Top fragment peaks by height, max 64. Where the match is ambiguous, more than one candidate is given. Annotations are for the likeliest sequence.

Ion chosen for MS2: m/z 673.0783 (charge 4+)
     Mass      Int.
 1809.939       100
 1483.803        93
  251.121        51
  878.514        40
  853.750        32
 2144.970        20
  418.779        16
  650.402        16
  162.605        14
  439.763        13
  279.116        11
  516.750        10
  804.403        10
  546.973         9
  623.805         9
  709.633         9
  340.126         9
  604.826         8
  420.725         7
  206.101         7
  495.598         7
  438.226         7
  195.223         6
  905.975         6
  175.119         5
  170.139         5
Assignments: y1 (175.119); a2 (251.121); b2 (279.116); int(SHD) (340.126); y7++ (439.763); y20+++ (804.403); y7 (878.514); y12 (1483.803); y15 (1809.939)
Match: MFYVSHDPNDPNEKHPELVHKR (possible, 60%); other (possible, 40%)
Precursor neutral mass: 2688.284 Da

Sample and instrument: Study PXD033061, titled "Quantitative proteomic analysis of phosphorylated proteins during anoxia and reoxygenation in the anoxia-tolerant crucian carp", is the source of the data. Sample species: Carassius carassius. Digest: trypsin. Source instrument: Q Exactive.